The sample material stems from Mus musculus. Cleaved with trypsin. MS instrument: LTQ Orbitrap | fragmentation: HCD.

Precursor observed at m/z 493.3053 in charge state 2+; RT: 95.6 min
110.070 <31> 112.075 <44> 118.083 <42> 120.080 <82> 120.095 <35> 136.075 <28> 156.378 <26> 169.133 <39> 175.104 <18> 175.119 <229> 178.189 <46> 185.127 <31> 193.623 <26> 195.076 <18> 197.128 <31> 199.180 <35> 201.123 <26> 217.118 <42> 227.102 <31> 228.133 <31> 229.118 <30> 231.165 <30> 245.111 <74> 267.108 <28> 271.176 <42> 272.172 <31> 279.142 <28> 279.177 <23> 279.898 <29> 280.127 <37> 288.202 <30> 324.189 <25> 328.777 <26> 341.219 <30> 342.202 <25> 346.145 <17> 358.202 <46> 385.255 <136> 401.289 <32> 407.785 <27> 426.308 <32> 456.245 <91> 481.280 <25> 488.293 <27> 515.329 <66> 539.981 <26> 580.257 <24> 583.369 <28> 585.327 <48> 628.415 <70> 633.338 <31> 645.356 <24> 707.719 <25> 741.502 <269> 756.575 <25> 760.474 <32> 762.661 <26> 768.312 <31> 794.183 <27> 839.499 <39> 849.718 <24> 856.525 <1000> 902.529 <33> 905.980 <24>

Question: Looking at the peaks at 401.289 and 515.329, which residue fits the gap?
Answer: Taking the difference yields 114.040, in agreement with asparagine (N), residue mass 114.043.

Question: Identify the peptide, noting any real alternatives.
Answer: [Dimethyl]-TDLLNIIR (0.90)

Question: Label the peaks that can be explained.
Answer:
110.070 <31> [n/a] 112.075 <44> [n/a] 118.083 <42> [n/a] 120.080 <82> [n/a] 120.095 <35> [n/a] 136.075 <28> [n/a] 156.378 <26> [n/a] 169.133 <39> [n/a] 175.104 <18> [n/a] 175.119 <229> [y(1)] 178.189 <46> [n/a] 185.127 <31> [n/a] 193.623 <26> [n/a] 195.076 <18> [n/a] 197.128 <31> [n/a] 199.180 <35> [n/a] 201.123 <26> [internal DL-CO] 217.118 <42> [a(2)] 227.102 <31> [b(2)-H2O] 228.133 <31> [internal LN] 229.118 <30> [internal DL] 231.165 <30> [n/a] 245.111 <74> [b(2)] 267.108 <28> [n/a] 271.176 <42> [y(2)-NH3] 272.172 <31> [n/a] 279.142 <28> [n/a] 279.177 <23> [n/a] 279.898 <29> [n/a] 280.127 <37> [n/a] 288.202 <30> [y(2)] 324.189 <25> [n/a] 328.777 <26> [n/a] 341.219 <30> [internal LLN] 342.202 <25> [internal DLL] 346.145 <17> [n/a] 358.202 <46> [b(3)] 385.255 <136> [n/a] 401.289 <32> [y(3)] 407.785 <27> [n/a] 426.308 <32> [n/a] 456.245 <91> [internal DLLN] 481.280 <25> [n/a] 488.293 <27> [n/a] 515.329 <66> [y(4)] 539.981 <26> [n/a] 580.257 <24> [n/a] 583.369 <28> [n/a] 585.327 <48> [b(5)] 628.415 <70> [y(5)] 633.338 <31> [n/a] 645.356 <24> [n/a] 707.719 <25> [n/a] 741.502 <269> [y(6)] 756.575 <25> [n/a] 760.474 <32> [n/a] 762.661 <26> [n/a] 768.312 <31> [n/a] 794.183 <27> [n/a] 839.499 <39> [y(7)-NH3] 849.718 <24> [n/a] 856.525 <1000> [y(7)] 902.529 <33> [n/a] 905.980 <24> [n/a]

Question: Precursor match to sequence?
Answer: Calculated m/z: 493.3057; error: -0.7 ppm.

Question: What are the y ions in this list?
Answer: y1, y2, y3, y4, y5, y6 and y7.

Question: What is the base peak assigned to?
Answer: m/z 856.525 is labelled y(7), which refers to the last 7 residues (DLLNIIR), charge 1+.

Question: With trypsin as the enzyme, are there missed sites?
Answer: There are none.